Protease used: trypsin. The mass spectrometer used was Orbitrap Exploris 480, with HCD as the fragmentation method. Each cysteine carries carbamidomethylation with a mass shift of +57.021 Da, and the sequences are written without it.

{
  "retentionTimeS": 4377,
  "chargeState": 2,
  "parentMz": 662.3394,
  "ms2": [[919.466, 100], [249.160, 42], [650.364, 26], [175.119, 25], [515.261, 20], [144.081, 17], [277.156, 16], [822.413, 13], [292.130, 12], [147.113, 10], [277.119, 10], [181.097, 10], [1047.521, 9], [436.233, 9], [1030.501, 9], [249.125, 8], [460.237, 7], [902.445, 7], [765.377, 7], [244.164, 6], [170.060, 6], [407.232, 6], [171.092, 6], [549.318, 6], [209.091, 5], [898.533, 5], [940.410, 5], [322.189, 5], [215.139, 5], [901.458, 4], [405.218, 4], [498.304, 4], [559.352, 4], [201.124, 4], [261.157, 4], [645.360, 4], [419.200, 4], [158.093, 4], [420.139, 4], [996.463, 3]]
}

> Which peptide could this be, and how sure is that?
{"IYQPGDTINFR": "almost certain"}

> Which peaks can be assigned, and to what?
| m/z | ion |
|---|---|
| 158.09 | y1-NH3 |
| 175.12 | y1 |
| 215.14 | int. TI |
| 249.16 | a2 |
| 277.16 | b2 |
| 292.13 | int. YQ |
| 322.19 | y2 |
| 405.22 | b3 |
| 419.20 | y3-NH3 |
| 436.23 | y3 |
| 460.24 | y8²⁺ |
| 515.26 | y9-H2O²⁺ |
| 549.32 | y4 |
| 650.36 | y5 |
| 822.41 | y7 |
| 901.46 | y8-H2O |
| 902.45 | y8-NH3 |
| 919.47 | y8 |
| 1030.50 | y9-NH3 |
| 1047.52 | y9 |

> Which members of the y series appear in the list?
y1, y2, y3, y4, y5, y7, y8 and y9.

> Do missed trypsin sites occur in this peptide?
The peptide contains none.

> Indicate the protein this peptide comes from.
TEP1-F (A0A8R2AHK5), residues 126 to 136.